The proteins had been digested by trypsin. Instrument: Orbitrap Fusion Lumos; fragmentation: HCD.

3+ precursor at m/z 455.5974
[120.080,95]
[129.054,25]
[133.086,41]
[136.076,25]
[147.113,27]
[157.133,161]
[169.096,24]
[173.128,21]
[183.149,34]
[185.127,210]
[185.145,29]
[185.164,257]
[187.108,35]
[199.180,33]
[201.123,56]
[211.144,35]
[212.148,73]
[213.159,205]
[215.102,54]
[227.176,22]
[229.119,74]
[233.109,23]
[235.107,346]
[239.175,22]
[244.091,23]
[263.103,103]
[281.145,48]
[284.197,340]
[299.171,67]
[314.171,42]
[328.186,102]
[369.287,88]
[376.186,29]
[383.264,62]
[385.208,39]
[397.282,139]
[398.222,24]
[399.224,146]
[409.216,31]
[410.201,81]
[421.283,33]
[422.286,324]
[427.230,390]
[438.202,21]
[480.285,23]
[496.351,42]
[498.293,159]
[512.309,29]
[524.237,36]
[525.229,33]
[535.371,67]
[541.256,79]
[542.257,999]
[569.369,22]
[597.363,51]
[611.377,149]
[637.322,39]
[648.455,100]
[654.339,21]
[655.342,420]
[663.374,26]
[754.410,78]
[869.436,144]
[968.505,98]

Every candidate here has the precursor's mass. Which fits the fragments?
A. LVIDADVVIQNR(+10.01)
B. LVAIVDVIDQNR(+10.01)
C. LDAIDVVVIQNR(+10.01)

LVAIVDVIDQNR(+10.01) (B). Matches (b and y ions) = 5 for A, 13 for B and 4 for C.

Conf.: 99%
Fragment annotation:
| m/z | ion |
|---|---|
| 185.13 | y1 |
| 299.17 | y2 |
| 427.23 | y3 |
| 542.26 | y4 |
| 655.34 | y5 |
| 754.41 | y6 |
| 869.44 | y7 |
| 968.51 | y8 |
| 213.16 | b2 |
| 284.20 | b3 |
| 397.28 | b4 |
| 496.35 | b5 |
| 611.38 | b6 |
| 409.22 | y3-H2O |
| 410.20 | y3-NH3 |
| 525.23 | y4-NH3 |
| 185.16 | a2 |
| 369.29 | a4 |
| 187.11 | internal VD-CO |
| 201.12 | internal ID-CO |
| 215.10 | internal VD |
| 229.12 | internal ID |
| 244.09 | internal DQ |
| 314.17 | internal VDV |
| 328.19 | internal IVD |
| 383.26 | internal VAIV |
| 399.22 | internal AIVD |